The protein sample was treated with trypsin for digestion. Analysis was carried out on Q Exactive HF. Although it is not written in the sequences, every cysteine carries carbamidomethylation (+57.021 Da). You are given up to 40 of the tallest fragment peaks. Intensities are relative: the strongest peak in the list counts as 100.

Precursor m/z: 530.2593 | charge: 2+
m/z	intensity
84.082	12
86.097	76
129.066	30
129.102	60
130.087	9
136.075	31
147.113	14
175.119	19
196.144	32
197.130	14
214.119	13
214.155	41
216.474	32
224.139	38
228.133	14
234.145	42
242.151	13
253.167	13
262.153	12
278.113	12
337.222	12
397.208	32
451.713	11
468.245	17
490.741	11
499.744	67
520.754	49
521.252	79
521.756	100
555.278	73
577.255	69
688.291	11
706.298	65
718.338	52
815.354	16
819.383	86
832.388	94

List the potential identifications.
1) AGVNYSAYSK: 99%

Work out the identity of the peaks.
{"parent-H2O^2 M+1": 521.756, "y7": 832.388, "parent-H2O^2": 521.252, "y5": 555.278, "y1-H2O": 129.102, "y6": 718.338, "y2": 234.145, "y3": 397.208, "immonium Y": 136.075, "b2": 129.066, "y4": 468.245, "y7-NH3": 815.354, "b3": 228.133, "y1": 147.113, "int(VN)": 214.119, "immonium K-NH3": 84.082, "int(NY)": 278.113, "y1-NH3": 130.087}

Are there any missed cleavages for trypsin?
None were missed.

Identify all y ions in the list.
y1, y2, y3, y4, y5, y6 and y7.